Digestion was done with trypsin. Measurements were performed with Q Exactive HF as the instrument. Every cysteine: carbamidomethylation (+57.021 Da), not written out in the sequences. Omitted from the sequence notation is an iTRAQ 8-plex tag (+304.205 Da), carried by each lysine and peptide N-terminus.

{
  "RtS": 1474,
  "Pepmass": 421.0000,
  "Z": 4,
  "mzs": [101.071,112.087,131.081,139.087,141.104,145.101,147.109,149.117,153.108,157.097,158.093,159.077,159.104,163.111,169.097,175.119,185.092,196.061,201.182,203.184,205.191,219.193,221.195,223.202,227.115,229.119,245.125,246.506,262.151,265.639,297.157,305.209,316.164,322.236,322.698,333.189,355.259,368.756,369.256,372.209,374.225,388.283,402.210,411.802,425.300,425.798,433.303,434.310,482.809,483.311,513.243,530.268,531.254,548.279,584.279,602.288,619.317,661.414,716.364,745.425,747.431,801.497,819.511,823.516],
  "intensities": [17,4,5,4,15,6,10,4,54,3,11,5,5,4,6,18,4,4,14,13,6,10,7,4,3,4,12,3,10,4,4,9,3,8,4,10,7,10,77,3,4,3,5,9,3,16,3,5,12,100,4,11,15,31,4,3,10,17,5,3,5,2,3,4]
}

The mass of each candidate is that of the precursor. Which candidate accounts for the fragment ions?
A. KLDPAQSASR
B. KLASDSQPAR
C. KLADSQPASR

A. A count of matched b and y ions gives 9 for A, 3 for B and 5 for C.

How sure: secure
What each peak is: b(3)^2 483.311; b(1)^2 369.256; y(5) 548.279; y(1) 175.119; immonium Q 101.071; b(2)^2 425.798; y(5)-NH3 531.254; internal-PA-CO 141.104; y(2)-NH3 245.125; y(1)-NH3 158.093; y(5)-H2O 530.268; y(6) 619.317; y(3) 333.189; y(2) 262.151; internal-PA 169.097; y(7) 716.364; internal-SA-CO 131.081; internal-SA 159.077; y(4)-H2O 402.210; immonium R-NH3 112.087; internal-PAQ 297.157; y(5)-H2O^2 265.639; internal-LD 229.119; b(9)-NH3^2 745.425; y(6)-NH3 602.288; y(3)-NH3 316.164